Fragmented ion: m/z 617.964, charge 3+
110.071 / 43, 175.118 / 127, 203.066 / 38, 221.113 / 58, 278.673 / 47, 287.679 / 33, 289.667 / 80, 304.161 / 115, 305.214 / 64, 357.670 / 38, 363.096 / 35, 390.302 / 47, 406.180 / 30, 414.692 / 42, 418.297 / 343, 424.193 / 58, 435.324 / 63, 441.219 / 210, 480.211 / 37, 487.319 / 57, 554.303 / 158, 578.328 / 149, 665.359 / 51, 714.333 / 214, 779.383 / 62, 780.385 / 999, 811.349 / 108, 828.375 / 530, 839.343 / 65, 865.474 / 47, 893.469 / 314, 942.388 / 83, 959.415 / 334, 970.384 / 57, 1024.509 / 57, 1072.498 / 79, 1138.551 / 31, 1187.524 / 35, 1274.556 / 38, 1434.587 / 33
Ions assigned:
Imm-H: 110.07
y1: 175.12
internal SD: 203.07
y3^2: 221.11
y2: 304.16
whole tag: 305.21
y5^2: 357.67
internal C(cam)SD: 363.10
a1: 390.30
y6-NH3^2: 406.18
y6^2: 414.69
b1: 418.30
y3-NH3: 424.19
y3: 441.22
y7^2: 480.21
y4: 554.30
b2: 578.33
b3: 665.36
y5: 714.33
b4: 780.39
y6-NH3: 811.35
y6: 828.38
a5: 865.47
b5: 893.47
y7-NH3: 942.39
y7: 959.42
b6: 1024.51
y8: 1072.50
b7: 1138.55
y9: 1187.52
y10: 1274.56
y11: 1434.59
Sequence: (tmtpro)-LC(cam)SDLMNC(cam)LHER, very strong
Mods: a TMTpro tag on the N-terminus, carbamidomethylation on C2 and carbamidomethylation on C8 | Molecular formula: C69[13C]7H127N21[15N]2O24S3 | Calculated monoisotopic mass: 1850.8762 Da | Source protein: Protein kinase C and casein kinase substrate in neurons protein 2 (PACSIN2, Q9UNF0) | Neutral mass: 1850.870 Da

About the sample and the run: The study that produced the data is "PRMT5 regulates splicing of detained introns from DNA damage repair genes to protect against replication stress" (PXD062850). The analysed material came from Homo sapiens. Sample details: material: Merkel cell carcinoma cells. Proteins were subjected to digestion with trypsin. The spectra come from Orbitrap Eclipse, and fragmentation was by HCD.